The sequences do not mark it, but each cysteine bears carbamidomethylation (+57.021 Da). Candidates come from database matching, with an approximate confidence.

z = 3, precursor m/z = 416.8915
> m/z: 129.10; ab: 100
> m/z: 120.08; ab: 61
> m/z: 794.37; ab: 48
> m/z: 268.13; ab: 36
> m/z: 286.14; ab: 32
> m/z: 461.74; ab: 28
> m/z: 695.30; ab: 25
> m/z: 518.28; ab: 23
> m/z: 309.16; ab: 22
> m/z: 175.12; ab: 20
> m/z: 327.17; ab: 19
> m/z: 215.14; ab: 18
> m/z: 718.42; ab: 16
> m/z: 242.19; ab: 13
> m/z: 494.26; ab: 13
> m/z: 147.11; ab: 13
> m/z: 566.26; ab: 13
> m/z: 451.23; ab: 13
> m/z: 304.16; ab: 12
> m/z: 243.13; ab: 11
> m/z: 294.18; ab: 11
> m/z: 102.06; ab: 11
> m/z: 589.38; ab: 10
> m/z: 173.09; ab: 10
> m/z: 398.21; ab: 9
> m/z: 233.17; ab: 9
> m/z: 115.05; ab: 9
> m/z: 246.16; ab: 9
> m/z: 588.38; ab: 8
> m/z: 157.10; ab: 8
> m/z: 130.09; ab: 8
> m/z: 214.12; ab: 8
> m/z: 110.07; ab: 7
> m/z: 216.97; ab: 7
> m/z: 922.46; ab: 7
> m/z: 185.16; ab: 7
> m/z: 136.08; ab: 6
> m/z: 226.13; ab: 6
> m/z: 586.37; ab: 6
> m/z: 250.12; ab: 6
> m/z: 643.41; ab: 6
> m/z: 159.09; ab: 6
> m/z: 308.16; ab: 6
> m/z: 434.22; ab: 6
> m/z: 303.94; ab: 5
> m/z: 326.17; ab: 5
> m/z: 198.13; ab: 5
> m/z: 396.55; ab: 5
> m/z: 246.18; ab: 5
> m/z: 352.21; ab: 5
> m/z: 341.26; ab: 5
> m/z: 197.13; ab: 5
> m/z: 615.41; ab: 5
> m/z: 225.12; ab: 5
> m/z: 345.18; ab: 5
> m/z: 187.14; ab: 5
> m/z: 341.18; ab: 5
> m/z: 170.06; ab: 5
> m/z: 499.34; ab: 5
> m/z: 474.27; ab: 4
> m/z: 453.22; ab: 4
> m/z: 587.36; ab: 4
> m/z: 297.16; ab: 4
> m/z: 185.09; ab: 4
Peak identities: y_1 = 175.12 | y_2 = 304.16 | y_3 = 451.23 | y_4 = 566.26 | y_5 = 695.30 | y_6 = 794.37 | y_7 = 922.46 | y_7++ = 461.74 | y_8++ = 518.28 | b_2 = 115.05 | b_3 = 214.12 | y_7-NH3++ = 453.22 | internal-VLK = 341.26 | imm E = 102.06 | imm F = 120.08
ID: GGVLKVEDFER
Conf.: secure, 99%
Calculated mass: 1247.6510 Da
Precursor mass error: +1.3 ppm
Share of listed intensity explained: 35%
Bonds covered: 9 of 10
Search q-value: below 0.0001
Protein: Ectonucleoside triphosphate diphosphohydrolase 5 (Entpd5, Q9WUZ9)
Location: 346-356

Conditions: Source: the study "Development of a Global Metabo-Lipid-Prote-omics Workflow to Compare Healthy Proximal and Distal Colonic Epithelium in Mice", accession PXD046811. The sample was prepared from Mus musculus. Experimental condition: genotype: wild type; health: healthy. The proteins were cleaved with trypsin. Fragmentation was carried out by HCD, with Q Exactive HF-X as the instrument.